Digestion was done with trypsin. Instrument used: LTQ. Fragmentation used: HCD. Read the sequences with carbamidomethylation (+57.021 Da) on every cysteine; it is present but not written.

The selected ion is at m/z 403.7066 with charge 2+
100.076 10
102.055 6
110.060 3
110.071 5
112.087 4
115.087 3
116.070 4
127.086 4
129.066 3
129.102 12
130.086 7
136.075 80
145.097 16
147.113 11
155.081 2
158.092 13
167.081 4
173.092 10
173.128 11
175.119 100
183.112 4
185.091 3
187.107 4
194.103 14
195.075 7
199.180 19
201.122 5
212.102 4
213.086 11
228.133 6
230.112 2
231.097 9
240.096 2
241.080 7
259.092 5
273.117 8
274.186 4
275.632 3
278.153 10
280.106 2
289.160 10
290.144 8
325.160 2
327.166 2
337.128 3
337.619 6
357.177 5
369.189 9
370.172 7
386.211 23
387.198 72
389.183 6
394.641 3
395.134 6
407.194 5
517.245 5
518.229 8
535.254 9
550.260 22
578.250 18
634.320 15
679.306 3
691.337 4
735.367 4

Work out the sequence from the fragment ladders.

The neutral mass of the precursor (m/z 403.7066, 2+) is 805.399 Da.

The y ladder begins at 19.018 (water plus a proton) and is read from the C-terminus:
y1 147.113: +128.095 = K
y2 278.153: +131.040 = M
y3 407.194: +129.041 = E
y4 535.254: +128.060 = Q
y5 634.320: +99.066 = V
y6 735.367: +101.047 = T
What is left from the last y ion to MH+: 71.04 = A

Result: ATVQEMK, 805.400 Da (calculated).

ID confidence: 0.99
Marked peaks: 102.06 = immonium E | 129.10 = y1-18 | 130.09 = y1-17 | 145.10 = a2 | 147.11 = y1 | 155.08 = b2-18 | 173.09 = b2 | 278.15 = y2 | 389.18 = y3-18 | 407.19 = y3 | 517.25 = y4-18 | 518.23 = y4-17 | 535.25 = y4 | 634.32 = y5 | 735.37 = y6